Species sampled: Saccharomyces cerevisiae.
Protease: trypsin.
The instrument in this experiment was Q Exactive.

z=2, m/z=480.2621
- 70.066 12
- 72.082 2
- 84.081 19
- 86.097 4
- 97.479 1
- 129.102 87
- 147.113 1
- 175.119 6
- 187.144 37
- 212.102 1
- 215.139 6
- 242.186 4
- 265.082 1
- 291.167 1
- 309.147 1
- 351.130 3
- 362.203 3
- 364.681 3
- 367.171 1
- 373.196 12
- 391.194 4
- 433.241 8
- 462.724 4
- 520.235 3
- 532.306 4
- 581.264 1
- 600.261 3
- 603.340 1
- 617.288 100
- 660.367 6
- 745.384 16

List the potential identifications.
{"TLKPESER": "99%"}

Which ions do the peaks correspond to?
immonium P 70.066, immonium K-NH3 84.081, immonium L/I 86.097, y1+ 175.119, a2+ 187.144, b2+ 215.139, internal-LK 242.186, y5++ 309.147, y6-NH3++ 364.681, y6++ 373.196, y3+ 391.194, y4+ 520.235, y5-NH3+ 600.261, y5+ 617.288, y6+ 745.384

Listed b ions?
b2.

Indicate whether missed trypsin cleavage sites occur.
Count: 0.

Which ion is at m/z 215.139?
The peak at m/z 215.139 is b2+: the first 2 residues (TL), charge 1+.